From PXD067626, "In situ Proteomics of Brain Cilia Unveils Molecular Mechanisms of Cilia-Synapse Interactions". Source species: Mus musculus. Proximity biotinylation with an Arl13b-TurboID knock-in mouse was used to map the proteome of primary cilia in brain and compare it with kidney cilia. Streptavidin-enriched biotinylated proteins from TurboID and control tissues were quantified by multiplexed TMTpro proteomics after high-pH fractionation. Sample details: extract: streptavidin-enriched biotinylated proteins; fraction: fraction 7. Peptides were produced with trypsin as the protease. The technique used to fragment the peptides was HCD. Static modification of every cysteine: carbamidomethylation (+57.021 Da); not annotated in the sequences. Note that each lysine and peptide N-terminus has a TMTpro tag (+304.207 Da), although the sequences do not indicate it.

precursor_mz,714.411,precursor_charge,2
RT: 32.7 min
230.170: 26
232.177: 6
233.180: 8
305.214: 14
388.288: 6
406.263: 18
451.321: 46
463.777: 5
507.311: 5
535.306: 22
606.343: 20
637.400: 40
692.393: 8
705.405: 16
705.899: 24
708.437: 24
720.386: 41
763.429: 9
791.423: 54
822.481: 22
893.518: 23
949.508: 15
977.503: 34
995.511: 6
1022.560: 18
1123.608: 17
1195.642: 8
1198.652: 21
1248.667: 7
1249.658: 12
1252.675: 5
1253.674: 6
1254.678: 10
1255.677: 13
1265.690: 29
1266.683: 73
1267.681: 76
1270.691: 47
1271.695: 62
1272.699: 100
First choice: TEANAWK
Posterior probability: 99%
Modified residues: only the fixed ones | Chemical formula: C52[13C]14H104N12[15N]4O18 | Calculated mass: 1426.8066 Da | Matched intensity: 46% | Bonds covered: 6 of 6 | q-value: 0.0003 | Protein's organism: Streptomyces avidinii | Neutral mass: 1426.807 Da | Specificity: one end was not made by the enzyme | Order taken from the database: none
Assignments:
* 305.214 = intact tag
* 406.263 = b1
* 451.321 = y1
* 507.311 = a2
* 535.306 = b2
* 606.343 = b3
* 637.400 = y2
* 692.393 = a4
* 705.405 = precursor-H2O^2
* 705.899 = precursor-NH3^2
* 708.437 = y3
* 720.386 = b4
* 763.429 = a5
* 791.423 = b5
* 822.481 = y4
* 893.518 = y5
* 949.508 = a6
* 977.503 = b6
* 1022.560 = y6